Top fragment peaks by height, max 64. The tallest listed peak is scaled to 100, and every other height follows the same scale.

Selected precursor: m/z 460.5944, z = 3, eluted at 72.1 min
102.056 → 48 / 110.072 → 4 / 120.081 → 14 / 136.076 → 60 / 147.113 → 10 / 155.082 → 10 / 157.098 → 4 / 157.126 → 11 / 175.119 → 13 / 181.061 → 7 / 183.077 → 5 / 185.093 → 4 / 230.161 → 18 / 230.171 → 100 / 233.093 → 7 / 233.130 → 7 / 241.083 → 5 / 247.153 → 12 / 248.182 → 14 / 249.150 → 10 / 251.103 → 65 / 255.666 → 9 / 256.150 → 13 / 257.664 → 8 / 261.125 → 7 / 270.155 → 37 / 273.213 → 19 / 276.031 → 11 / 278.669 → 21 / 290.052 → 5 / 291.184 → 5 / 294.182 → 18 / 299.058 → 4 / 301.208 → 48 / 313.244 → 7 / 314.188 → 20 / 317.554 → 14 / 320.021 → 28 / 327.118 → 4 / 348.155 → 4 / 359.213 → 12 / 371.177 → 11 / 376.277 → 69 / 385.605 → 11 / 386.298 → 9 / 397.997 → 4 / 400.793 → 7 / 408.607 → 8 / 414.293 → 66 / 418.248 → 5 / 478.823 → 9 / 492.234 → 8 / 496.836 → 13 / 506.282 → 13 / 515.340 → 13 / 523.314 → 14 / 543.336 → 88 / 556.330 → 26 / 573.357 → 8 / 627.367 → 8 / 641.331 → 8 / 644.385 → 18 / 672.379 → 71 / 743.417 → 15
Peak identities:
230.171  cleaved tag
543.336  b3
672.379  b4
376.277  y1
414.293  b2
301.208  b1
102.056  imm. E
273.213  a1
644.385  a4
743.417  b5
523.314  y2
515.340  a3
506.282  y2-NH3
386.298  a2
573.357  y3-CH4SO
Proposed peptides:
1. [+229.1629]-ALEEANM[+15.9949]K[+229.1629] (99%)
Modified residues: a TMT 6/10/11-plex tag on the N-terminus, oxidation on M7 and a TMT 6/10/11-plex tag on K8 | Chemical formula: C53[13C]8H104N12[15N]2O19S | Calculated monoisotopic mass: 1378.7532 Da | Precursor mass error: +5.9 ppm | Explained intensity: 49% | Precursor neutral mass: 1378.761 Da

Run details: Enzyme: trypsin. Acquired on Q Exactive HF.